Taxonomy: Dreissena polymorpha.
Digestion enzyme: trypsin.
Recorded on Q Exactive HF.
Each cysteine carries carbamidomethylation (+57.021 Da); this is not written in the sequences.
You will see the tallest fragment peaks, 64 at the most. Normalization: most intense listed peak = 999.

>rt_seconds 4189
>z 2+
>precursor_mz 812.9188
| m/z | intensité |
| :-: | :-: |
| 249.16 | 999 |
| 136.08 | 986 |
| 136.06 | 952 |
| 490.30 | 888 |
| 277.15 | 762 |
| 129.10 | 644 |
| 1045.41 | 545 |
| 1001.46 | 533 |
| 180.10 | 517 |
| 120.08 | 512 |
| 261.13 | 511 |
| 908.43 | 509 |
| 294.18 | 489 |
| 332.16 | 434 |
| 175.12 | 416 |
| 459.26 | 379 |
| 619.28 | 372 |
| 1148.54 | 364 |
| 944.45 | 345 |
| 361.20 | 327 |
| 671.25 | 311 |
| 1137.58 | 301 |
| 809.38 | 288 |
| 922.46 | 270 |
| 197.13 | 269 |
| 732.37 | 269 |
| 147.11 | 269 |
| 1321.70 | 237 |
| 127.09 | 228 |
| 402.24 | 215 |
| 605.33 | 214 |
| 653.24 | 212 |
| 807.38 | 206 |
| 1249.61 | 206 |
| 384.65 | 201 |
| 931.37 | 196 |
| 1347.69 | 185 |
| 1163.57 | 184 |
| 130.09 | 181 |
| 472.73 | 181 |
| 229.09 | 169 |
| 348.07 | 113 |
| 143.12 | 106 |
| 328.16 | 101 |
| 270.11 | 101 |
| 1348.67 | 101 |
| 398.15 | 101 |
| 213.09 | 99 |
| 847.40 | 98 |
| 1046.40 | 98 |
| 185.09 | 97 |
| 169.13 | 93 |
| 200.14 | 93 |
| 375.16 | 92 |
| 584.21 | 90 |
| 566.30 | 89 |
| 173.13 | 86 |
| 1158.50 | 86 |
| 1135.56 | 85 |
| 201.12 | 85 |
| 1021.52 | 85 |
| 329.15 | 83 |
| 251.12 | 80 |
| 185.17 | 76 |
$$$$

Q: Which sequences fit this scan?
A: YLVNNLTSDDPVFK [0.99]

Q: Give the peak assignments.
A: F immonium (120.08) | y1-18 (129.10) | y1-17 (130.09) | Y immonium (136.08) | y1 (147.11) | a2 (249.16) | b2 (277.15) | y2 (294.18) | internal VNN (328.16) | y4 (490.30) | y5 (605.33) | y7 (807.38) | y8 (908.43) | y9 (1021.52) | y10 (1135.56) | y11 (1249.61) | y12 (1348.67)
Probable second peptide in the scan: EMHGESPYNIMFGPDICGPGTK (3+, m/z 813.03): b3 (398.15) | y4 (402.24) | y5 (459.26) | b5 (584.21) | y6 (619.28) | y7 (732.37) | b8 (931.37) | y9 (944.45) | y10 (1001.46) | y11 (1148.54)